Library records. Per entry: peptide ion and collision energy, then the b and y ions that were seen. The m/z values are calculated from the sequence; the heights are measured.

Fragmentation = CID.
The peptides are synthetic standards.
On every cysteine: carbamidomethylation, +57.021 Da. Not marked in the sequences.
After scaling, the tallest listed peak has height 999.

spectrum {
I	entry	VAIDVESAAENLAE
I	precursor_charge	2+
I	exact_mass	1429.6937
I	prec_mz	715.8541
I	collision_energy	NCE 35
# m/z | relative abundance | assignment
646.304 | 999 | y6
785.404 | 870 | b8
627.335 | 741 | b6
856.441 | 548 | b9
1212.611 | 548 | b12
575.267 | 516 | y5
804.373 | 516 | y8
933.416 | 419 | y9
1283.648 | 419 | b13
985.484 | 354 | b10
498.292 | 290 | b5
1099.527 | 258 | b11
446.225 | 193 | y4
1147.511 | 161 | y11
284.197 | 129 | b3
399.224 | 129 | b4
1032.484 | 129 | y10
219.098 | 97 | y2
332.182 | 64 | y3
}

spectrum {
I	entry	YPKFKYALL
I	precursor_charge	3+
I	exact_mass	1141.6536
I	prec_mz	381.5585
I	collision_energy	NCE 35
# m/z | relative abundance | assignment
506.287 | 999 | b8++
132.102 | 70 | y1
490.302 | 40 | y8++
449.745 | 20 | b7++
}

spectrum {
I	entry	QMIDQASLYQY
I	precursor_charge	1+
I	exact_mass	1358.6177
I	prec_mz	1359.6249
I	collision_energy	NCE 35
# m/z | relative abundance | assignment
1050.492 | 999 | b9
1178.551 | 907 | b10
887.429 | 569 | b8
774.345 | 169 | b7
687.313 | 154 | b6
872.415 | 138 | y7
987.442 | 138 | y8
488.217 | 108 | b4
673.319 | 108 | y5
616.276 | 77 | b5
744.356 | 77 | y6
1100.526 | 61 | y9
473.203 | 31 | y3
586.287 | 15 | y4
}

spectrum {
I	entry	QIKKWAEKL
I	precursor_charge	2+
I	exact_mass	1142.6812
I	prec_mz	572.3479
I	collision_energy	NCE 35
# m/z | relative abundance | assignment
498.340 | 999 | b4
506.801 | 370 | b8++
260.197 | 170 | y2
902.546 | 80 | y7
774.451 | 70 | y6
508.319 | 60 | y8++
646.356 | 60 | y5
370.245 | 50 | b3
442.753 | 40 | b7++
451.777 | 40 | y7++
460.277 | 40 | y4
884.499 | 40 | b7
387.729 | 30 | y6++
242.150 | 20 | b2
389.239 | 20 | y3
}

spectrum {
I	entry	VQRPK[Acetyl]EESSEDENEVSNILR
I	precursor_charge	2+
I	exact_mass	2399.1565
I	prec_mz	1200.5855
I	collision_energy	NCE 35
# m/z | relative abundance | assignment
1327.612 | 999 | b11
1073.559 | 879 | y9
1491.692 | 240 | y13
944.516 | 230 | y8
909.479 | 200 | b7
1456.655 | 160 | b12
1188.585 | 150 | y10
1699.741 | 150 | b14
701.430 | 140 | y6
1620.735 | 140 | y14
780.436 | 120 | b6
1056.988 | 110 | b18++
1212.585 | 110 | b10
1087.022 | 70 | y18++
1404.660 | 70 | y12
1798.809 | 60 | b15
602.362 | 50 | y5
384.235 | 40 | b3
1000.446 | 40 | b17++
1008.971 | 40 | y17++
1570.698 | 40 | b13
1749.777 | 40 | y15
830.473 | 30 | y7
996.511 | 30 | b8
1083.543 | 30 | b9
1317.628 | 30 | y11
515.330 | 20 | y4
651.394 | 20 | b5
702.834 | 20 | y12++
850.374 | 20 | b14++
1885.841 | 20 | b16
1151.051 | 10 | y19++
}

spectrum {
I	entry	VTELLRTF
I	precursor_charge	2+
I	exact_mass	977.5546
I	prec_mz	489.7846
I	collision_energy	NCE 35
# m/z | relative abundance | assignment
778.446 | 999 | y6
536.319 | 699 | y4
423.235 | 519 | y3
649.403 | 480 | y5
201.123 | 380 | b2
712.435 | 370 | b6
267.134 | 290 | y2
443.250 | 290 | b4
813.483 | 270 | b7
407.245 | 200 | b7++
166.086 | 190 | y1
556.334 | 190 | b5
330.166 | 150 | b3
440.250 | 150 | y7++
879.493 | 140 | y7
389.727 | 70 | y6++
356.721 | 40 | b6++
325.205 | 20 | y5++
}

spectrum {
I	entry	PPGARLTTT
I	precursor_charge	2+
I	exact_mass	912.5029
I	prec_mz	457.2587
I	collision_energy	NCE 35
# m/z | relative abundance | assignment
408.732 | 999 | y8++
816.457 | 330 | y8
719.405 | 130 | y7
397.730 | 90 | b8++
435.245 | 40 | y4
195.113 | 20 | b2
347.206 | 20 | b7++
221.113 | 10 | y2
794.452 | 10 | b8
}

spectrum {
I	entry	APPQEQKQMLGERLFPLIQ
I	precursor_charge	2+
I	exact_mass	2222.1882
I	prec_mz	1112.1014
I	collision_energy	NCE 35
# m/z | relative abundance | assignment
1039.067 | 999 | b18++
1028.056 | 320 | y17++
982.525 | 220 | b17++
1072.615 | 210 | y9
1753.905 | 210 | b15
877.456 | 160 | b15++
470.297 | 120 | y4
1076.583 | 110 | y18++
1151.588 | 110 | b10
886.551 | 100 | y7
1444.798 | 100 | y12
1316.740 | 90 | y11
1185.699 | 80 | y10
779.405 | 50 | b7
1337.652 | 50 | b12
1572.893 | 50 | y13
1606.837 | 50 | b14
651.310 | 40 | b6
907.463 | 40 | b8
1700.952 | 40 | y14
1958.053 | 40 | y16
523.251 | 30 | b5
617.366 | 30 | y5
1015.594 | 30 | y8
1493.753 | 30 | b13
803.922 | 20 | b14++
925.983 | 20 | b16++
850.979 | 10 | y14++
915.501 | 10 | y15++
1208.609 | 10 | b11
1829.994 | 10 | y15
}

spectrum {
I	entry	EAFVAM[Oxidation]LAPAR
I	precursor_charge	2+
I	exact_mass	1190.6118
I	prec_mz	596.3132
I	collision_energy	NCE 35
# m/z | relative abundance | assignment
343.209 | 999 | y3
849.417 | 529 | b8
414.246 | 350 | y4
745.403 | 290 | y7
496.273 | 150 | y9++
674.365 | 150 | y6
778.380 | 150 | b7
527.330 | 130 | y5
518.261 | 120 | b5
844.471 | 100 | y8
531.792 | 90 | y10++
447.224 | 80 | b4
348.155 | 40 | b3
665.296 | 40 | b6
946.470 | 30 | b9
175.119 | 20 | y1
422.739 | 20 | y8++
991.539 | 20 | y9
1017.507 | 20 | b10
201.087 | 10 | b2
373.205 | 10 | y7++
}

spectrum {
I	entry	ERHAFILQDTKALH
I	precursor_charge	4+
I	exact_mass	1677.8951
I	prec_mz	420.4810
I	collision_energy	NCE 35
# m/z | relative abundance | assignment
285.174 | 999 | y5++
555.788 | 599 | b9++
519.801 | 230 | y9++
340.198 | 160 | y3
463.259 | 160 | y8++
593.335 | 160 | y10++
156.077 | 100 | y1
494.247 | 100 | b4
321.161 | 90 | b5++
377.703 | 90 | b6++
406.717 | 80 | y7++
434.245 | 70 | b7++
641.315 | 70 | b5
754.399 | 70 | b6
286.151 | 60 | b2
468.293 | 50 | y4
498.275 | 50 | b8++
247.627 | 40 | b4++
395.892 | 40 | y10+++
517.291 | 40 | y13+++
684.367 | 40 | y6
705.878 | 40 | b12++
212.109 | 30 | b3++
465.258 | 30 | y12+++
508.616 | 30 | b13+++
697.383 | 30 | y12++
867.484 | 30 | b7
234.650 | 20 | y4++
269.161 | 20 | y2
346.870 | 20 | y9+++
423.210 | 20 | b3
470.921 | 20 | b12+++
569.341 | 20 | y5
606.312 | 20 | b10++
628.854 | 20 | y11++
812.426 | 20 | y7
156.769 | 10 | y4+++
332.519 | 10 | b8+++
}

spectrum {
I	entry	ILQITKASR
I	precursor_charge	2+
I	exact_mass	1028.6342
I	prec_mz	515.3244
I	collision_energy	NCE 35
# m/z | relative abundance | assignment
402.240 | 999 | y7++
675.415 | 896 | y6
803.473 | 884 | y7
562.331 | 873 | y5
458.782 | 838 | y8++
461.283 | 562 | y4
355.234 | 517 | b3
333.188 | 276 | y3
227.175 | 230 | b2
468.318 | 126 | b4
569.366 | 92 | b5
175.119 | 80 | y1
855.530 | 80 | b8
262.151 | 69 | y2
338.211 | 46 | y6++
384.753 | 46 | b7++
428.269 | 46 | b8++
697.461 | 46 | b6
768.498 | 46 | b7
916.557 | 34 | y8
281.669 | 11 | y5++
}

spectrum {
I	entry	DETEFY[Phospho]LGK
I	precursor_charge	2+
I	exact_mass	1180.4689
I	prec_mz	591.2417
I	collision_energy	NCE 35
# m/z | relative abundance | assignment
937.407 | 999 | y7
707.316 | 789 | y5
560.248 | 659 | y4
469.207 | 480 | y7++
245.077 | 370 | b2
836.359 | 290 | y6
346.124 | 230 | b3
475.167 | 200 | b4
1035.371 | 190 | b8
317.218 | 180 | y3
978.349 | 160 | b7
622.235 | 130 | b5
865.265 | 130 | b6
533.728 | 100 | y8++
204.134 | 60 | y2
1066.449 | 20 | y8
418.683 | 10 | y6++
}

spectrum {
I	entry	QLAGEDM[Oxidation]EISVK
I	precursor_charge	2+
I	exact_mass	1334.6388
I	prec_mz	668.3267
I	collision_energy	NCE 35
# m/z | relative abundance | assignment
547.755 | 999 | y10++
333.213 | 943 | y3
837.402 | 943 | y7
1094.503 | 777 | y10
1023.466 | 721 | y9
512.237 | 444 | y9++
446.297 | 222 | y4
722.375 | 222 | y6
575.340 | 166 | y5
966.445 | 166 | y8
1003.440 | 166 | b9
242.150 | 111 | b2
246.181 | 111 | y2
313.187 | 111 | b3
}